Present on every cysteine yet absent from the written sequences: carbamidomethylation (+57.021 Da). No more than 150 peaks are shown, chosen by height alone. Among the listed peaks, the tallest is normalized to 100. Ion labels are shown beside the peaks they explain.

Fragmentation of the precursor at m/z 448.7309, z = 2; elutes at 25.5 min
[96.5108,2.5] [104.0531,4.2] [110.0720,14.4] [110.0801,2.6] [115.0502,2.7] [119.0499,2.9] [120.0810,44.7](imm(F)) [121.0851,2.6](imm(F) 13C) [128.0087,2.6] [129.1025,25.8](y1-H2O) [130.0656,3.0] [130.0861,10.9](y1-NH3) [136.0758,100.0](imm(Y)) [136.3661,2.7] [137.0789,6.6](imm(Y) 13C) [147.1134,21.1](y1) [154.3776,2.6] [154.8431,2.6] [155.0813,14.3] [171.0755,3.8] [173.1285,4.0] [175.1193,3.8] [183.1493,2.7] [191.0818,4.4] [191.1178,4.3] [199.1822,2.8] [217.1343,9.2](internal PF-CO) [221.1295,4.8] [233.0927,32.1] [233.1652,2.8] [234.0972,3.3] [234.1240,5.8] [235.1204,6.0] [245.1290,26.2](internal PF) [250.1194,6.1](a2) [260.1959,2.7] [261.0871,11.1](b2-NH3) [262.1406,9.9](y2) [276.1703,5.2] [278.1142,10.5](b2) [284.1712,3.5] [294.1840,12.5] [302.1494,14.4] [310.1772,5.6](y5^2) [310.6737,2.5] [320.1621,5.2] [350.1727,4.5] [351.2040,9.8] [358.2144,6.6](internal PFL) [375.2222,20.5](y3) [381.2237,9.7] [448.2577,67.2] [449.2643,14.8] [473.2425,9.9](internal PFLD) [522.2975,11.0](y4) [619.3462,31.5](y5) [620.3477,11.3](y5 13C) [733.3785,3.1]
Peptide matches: {"YNPFLDK": 0.99}
Mods: none | Precursor error: +3.7 ppm | Intensity explained: 57% | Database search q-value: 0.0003 | Measured neutral mass: 895.447 Da

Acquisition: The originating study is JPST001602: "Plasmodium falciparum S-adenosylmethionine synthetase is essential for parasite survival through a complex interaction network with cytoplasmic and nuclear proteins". The study characterises S-adenosylmethionine synthetase (PfSAMS) of Plasmodium falciparum with a conditional knockdown and proximity-dependent biotin identification (BioID). Parasite lines expressing PfSAMS fused to GFP-BirA were biotin-labelled, and biotinylated proteins from schizonts or gametocytes were enriched on streptavidin and compared with controls to define the PfSAMS interaction network. Conditions of this sample: organism: Plasmodium falciparum; strain: NF54; extract: streptavidin pull-down of biotinylated proteins; method: nanoLC-MS/MS Orbitrap Exploris 480 DDA positive mode. The peptides result from digestion with trypsin. Tandem mass spectra were obtained by HCD.